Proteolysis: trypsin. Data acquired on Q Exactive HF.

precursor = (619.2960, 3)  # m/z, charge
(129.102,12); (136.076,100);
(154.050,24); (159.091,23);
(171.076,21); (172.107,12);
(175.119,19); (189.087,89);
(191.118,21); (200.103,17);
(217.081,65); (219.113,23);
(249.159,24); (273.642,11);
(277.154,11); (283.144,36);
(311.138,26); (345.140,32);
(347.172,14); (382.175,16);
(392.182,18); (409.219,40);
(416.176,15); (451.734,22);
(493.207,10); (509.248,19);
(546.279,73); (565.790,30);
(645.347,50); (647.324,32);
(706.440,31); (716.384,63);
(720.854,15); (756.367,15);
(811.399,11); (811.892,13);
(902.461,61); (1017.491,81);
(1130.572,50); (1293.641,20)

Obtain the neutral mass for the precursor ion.
It is 1854.866 Da, since (m/z − 1.00728) × 3 gives that value.

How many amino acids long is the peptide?
Residue count: 15.

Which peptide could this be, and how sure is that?
SEEAFYLNWAVHSFR, 0.99

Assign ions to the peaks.
175.12 y(1); 409.22 y(3); 546.28 y(4); 273.64 y(4)++; 645.35 y(5); 716.38 y(6); 902.46 y(7); 451.73 y(7)++; 217.08 b(2); 811.40 y(13)-H2O++; 811.89 y(13)-NH3++; 189.09 a(2); 191.12 int. AF-CO; 219.11 int. AF; 249.16 int. YL-CO; 277.15 int. YL; 283.14 int. FY-CO; 311.14 int. FY; 382.18 int. AFY; 136.08 imm(Y); 159.09 imm(W)

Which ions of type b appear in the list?
b2.